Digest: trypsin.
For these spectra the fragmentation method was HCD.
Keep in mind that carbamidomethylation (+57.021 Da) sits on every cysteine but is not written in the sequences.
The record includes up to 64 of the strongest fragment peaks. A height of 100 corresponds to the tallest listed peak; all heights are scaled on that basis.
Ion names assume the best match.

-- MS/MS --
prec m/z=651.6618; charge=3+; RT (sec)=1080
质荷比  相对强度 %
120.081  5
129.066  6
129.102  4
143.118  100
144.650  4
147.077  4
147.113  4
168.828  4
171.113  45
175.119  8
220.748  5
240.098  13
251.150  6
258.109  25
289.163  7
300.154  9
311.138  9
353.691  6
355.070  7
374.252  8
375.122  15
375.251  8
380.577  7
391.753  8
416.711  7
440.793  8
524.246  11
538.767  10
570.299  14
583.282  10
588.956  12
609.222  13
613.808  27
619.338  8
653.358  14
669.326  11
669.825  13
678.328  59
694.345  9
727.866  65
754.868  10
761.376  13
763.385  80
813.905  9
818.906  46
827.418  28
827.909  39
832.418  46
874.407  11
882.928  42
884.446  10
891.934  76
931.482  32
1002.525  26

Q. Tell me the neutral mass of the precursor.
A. The value is 1951.964 Da, the product of (m/z − 1.00728) and 3.

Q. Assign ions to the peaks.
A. y1-H2O 129.102, a2 143.118, y1 147.113, b2 171.113, EQ-H2O internal 240.098, EQ internal 258.109, b3 300.154, y3 374.252, y7²⁺ 416.711, y10²⁺ 570.299, y11²⁺ 613.808, y12-H2O²⁺ 669.326, y12-NH3²⁺ 669.825, y12²⁺ 678.328, y13²⁺ 727.866, y14-NH3²⁺ 754.868, y6 761.376, y14²⁺ 763.385, y15-NH3²⁺ 818.906, y15²⁺ 827.418, y7 832.418, y16-H2O²⁺ 882.928, y16²⁺ 891.934, y8 931.482, y9 1002.525

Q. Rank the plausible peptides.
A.
1) GIEQAVQ[+0.9840]SHAVAEEEARK - 0.99

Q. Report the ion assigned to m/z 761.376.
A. The annotation at m/z 761.376 is y6, which stands for the last 6 residues (EEEARK), charge 1+.

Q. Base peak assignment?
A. m/z 143.118 is identified as a2, representing the first 2 residues (GI), charge 1+, minus CO.

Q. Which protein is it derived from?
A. MICOS complex subunit MIC60 (IMMT, Q16891), residues 548 to 565.